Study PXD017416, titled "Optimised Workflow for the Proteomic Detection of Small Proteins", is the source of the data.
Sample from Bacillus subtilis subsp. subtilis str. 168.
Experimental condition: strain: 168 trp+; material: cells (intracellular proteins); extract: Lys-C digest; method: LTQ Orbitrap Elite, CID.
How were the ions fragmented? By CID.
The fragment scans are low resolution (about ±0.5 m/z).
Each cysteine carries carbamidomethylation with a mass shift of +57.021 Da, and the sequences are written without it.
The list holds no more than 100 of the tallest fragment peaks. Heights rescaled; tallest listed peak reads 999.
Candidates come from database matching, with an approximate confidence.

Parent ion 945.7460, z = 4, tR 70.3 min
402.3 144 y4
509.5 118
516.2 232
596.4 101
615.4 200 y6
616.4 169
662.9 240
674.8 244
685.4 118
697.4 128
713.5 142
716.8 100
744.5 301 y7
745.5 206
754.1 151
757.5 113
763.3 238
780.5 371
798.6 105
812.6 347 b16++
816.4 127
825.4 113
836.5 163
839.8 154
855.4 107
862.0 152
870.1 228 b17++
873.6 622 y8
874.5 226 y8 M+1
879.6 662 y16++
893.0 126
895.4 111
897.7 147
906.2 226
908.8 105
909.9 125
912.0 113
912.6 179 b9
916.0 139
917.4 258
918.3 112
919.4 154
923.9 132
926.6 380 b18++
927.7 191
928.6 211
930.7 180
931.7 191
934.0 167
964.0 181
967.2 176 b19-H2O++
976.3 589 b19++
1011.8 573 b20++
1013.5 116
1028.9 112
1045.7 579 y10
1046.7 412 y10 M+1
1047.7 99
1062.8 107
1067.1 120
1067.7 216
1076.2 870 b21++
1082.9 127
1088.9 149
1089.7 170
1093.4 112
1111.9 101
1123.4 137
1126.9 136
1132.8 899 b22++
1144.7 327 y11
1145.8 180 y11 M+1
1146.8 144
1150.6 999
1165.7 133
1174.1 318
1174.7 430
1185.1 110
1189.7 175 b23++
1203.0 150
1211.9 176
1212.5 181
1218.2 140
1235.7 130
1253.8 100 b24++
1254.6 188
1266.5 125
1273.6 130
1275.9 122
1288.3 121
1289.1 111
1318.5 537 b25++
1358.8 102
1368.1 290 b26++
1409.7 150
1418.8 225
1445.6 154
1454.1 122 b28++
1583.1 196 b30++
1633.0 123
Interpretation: LNGGAM[+15.9949]RVPTPN[+0.9840]VSLVDLVAELNQEVTAEEVNAALK picked at isotope +1
Confidence: 45%
Not ruled out: LN[+0.9840]GGAM[+15.9949]RVPTPNVSLVDLVAELNQ[+0.9840]EVTAEEVNAALK 20%; LN[+0.9840]GGAM[+15.9949]RVPTPNVSLVDLVAELN[+0.9840]QEVTAEEVNAALK 10%; LNGGAM[+15.9949]RVPTPN[+0.9840]VSLVDLVAELNQ[+0.9840]EVTAEEVNAALK 5%; another sequence or form 20%